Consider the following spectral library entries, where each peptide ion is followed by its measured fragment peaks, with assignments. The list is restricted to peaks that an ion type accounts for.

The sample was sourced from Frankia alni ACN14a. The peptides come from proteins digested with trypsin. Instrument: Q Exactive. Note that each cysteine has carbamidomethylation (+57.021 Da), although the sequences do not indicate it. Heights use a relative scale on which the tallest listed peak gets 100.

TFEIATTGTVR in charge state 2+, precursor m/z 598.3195
84.045 (2) [immonium E-H2O]  86.097 (10) [immonium L/I]  102.055 (4) [immonium E]  120.081 (8) [immonium F]
157.134 (2) [int IA-CO]  158.093 (2) [y1-NH3]  173.092 (2) [int AT]  175.119 (12) [y1]
185.128 (1) [int IA]  215.139 (7) [int EI-CO]  221.128 (100) [a2]  231.114 (3) [b2-H2O]
243.134 (3) [int EI]  249.123 (50) [b2]  257.160 (2) [y2-NH3]  277.119 (8) [int FE]
360.155 (3) [b3-H2O]  378.166 (30) [b3]  390.202 (2) [int FEI]  415.231 (2) [y4-NH3]
432.258 (9) [y4]  491.252 (2) [b4]  533.304 (11) [y5]  634.352 (25) [y6]
687.381 (4) [y7-H2O]  705.390 (55) [y7]  800.464 (2) [y8-H2O]  818.473 (35) [y8]
929.503 (5) [y9-H2O]  947.516 (43) [y9]
Estimated confidence: 0.99